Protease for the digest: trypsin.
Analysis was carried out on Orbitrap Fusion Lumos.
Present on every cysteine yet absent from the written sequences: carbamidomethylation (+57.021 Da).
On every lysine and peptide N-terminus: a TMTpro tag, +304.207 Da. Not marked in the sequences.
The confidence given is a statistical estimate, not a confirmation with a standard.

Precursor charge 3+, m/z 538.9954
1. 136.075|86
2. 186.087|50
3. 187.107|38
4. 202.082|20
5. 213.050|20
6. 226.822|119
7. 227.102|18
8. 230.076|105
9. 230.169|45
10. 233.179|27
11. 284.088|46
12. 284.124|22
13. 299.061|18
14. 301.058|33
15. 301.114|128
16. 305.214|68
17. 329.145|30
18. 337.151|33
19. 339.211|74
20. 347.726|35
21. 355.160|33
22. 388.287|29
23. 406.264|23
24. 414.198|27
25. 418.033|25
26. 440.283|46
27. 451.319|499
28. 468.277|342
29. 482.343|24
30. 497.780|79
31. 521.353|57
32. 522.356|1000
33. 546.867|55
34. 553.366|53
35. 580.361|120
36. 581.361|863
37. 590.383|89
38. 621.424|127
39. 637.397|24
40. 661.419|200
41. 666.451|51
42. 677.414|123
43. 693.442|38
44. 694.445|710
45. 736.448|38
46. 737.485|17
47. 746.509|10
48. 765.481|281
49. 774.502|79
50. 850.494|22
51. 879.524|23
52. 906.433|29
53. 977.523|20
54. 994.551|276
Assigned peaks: 451.32 -> y1 +K, 522.36 -> y2 +A, 621.42 -> y3 +V, 736.45 -> y4 +D, 850.49 -> y5 +N, 468.28 -> b1 +Y, 581.36 -> b2 +L, 694.45 -> b3 +L, 765.48 -> b4 +A, 879.52 -> b5 +N, 994.55 -> b6 +D, 977.52 -> b6-17, 440.28 -> a1, 553.37 -> a2, 666.45 -> a3, 737.49 -> a4, 186.09 -> internal AN, 202.08 -> internal ND-28, 230.08 -> internal ND, 301.11 -> internal AND, 329.15 -> internal NDV, 414.20 -> internal LAND, 136.08 -> immonium Y, 305.21 -> tag ion
Rank 1: YLLANDVAK
Estimated confidence: almost certain, 99%
Not ruled out: -
Mass error: +0.4 ppm
Share of listed intensity explained: 76%
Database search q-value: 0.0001
Stretches of unproven order: none